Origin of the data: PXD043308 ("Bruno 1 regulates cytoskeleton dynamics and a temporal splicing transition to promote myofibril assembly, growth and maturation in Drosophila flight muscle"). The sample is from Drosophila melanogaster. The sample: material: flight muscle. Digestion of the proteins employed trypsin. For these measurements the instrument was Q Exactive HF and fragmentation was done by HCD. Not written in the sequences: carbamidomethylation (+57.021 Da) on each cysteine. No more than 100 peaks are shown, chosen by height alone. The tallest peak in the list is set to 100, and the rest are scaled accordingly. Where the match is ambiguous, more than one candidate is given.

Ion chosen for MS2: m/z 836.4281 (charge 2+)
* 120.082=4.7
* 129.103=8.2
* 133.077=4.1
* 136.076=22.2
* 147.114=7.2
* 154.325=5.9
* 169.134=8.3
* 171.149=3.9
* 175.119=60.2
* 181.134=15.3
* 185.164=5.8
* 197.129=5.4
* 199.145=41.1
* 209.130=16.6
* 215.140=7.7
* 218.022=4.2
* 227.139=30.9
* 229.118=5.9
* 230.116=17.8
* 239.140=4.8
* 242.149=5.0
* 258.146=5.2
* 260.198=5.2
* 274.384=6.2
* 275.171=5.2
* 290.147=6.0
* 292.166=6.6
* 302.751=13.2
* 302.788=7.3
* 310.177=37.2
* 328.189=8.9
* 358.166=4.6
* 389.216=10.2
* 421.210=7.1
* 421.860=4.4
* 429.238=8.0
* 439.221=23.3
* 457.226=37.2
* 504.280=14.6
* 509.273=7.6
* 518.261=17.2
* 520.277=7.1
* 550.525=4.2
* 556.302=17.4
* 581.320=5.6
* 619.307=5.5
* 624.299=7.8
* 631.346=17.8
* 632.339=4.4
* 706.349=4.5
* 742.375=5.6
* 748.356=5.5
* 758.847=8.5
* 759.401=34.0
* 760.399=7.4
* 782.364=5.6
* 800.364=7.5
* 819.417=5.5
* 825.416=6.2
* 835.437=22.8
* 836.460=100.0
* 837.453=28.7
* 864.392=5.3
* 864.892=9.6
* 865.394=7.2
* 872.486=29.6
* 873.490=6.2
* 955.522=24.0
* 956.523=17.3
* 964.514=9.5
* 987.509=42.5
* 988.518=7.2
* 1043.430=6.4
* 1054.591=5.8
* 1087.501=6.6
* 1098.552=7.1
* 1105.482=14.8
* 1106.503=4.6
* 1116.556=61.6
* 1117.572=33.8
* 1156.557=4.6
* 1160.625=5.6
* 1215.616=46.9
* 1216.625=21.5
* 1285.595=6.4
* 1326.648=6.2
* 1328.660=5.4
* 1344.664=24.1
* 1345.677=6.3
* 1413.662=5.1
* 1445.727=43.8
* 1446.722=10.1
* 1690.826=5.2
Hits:
  (+26)-LSTEVEDLQLEVDR (very likely, 90%)
Calculated mass: 1670.8363 Da
Intensity explained: 54%
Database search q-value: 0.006
Precursor neutral mass: 1670.842 Da
Order not shown by the fragments: L1-S2
Annotation: 175.119 y1 +R | 290.147 y2 +D | 389.216 y3 +V | 518.261 y4 +E | 631.346 y5 +L | 759.401 y6 +Q | 872.486 y7 +L | 987.509 y8 +D | 1116.556 y9 +E | 1215.616 y10 +V | 1344.664 y11 +E | 1445.727 y12 +T | 227.139 b2 +(+26)-LS | 328.189 b3 +T | 457.226 b4 +E | 556.302 b5 +V | 800.364 b7 +ED | 742.375 y6-NH3 | 1098.552 y9-H2O | 1326.648 y11-H2O | 209.130 b2-H2O | 310.177 b3-H2O | 439.221 b4-H2O | 782.364 b7-H2O | 199.145 a2 | 429.238 a4 | 229.118 int(EV) | 242.149 int(LQ) | 760.399 y6 M+1 | 873.490 y7 M+1 | 988.518 y8 M+1 | 1216.625 y10 M+1 | 1345.677 y11 M+1 | 1446.722 y12 M+1